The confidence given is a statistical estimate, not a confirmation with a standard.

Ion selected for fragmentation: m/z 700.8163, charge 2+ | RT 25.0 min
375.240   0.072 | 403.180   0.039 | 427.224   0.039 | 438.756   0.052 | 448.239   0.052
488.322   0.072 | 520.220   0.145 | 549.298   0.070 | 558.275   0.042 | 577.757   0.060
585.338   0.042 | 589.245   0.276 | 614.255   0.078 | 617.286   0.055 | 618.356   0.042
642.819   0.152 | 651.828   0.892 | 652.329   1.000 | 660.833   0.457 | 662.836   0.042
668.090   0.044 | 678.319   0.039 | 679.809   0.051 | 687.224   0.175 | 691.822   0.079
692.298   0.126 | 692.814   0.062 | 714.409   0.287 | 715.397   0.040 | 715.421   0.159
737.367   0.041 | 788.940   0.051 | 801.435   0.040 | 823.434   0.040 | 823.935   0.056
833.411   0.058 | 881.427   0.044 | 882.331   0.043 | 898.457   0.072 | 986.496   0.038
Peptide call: (pyro)-QHRDS(ph)PEILSR 0.99
Error: -4.6 ppm
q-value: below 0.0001
Protein's organism: Homo sapiens
Ions assigned: 375.240 -> y3, 488.322 -> y4, 714.409 -> y6, 881.427 -> y7, 520.220 -> b4, 687.224 -> b5, 898.457 -> y8-H3PO4, 589.245 -> b5-H3PO4, 651.828 -> precursor-H3PO4++, 691.822 -> precursor-H2O++, 692.298 -> precursor-NH3++, 652.329 -> precursor-H3PO4++ 13C

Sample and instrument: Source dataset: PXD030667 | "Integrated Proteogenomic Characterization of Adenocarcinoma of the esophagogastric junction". The sample was prepared from Homo sapiens. Proteins were cut into peptides with trypsin. Source instrument: autoflex.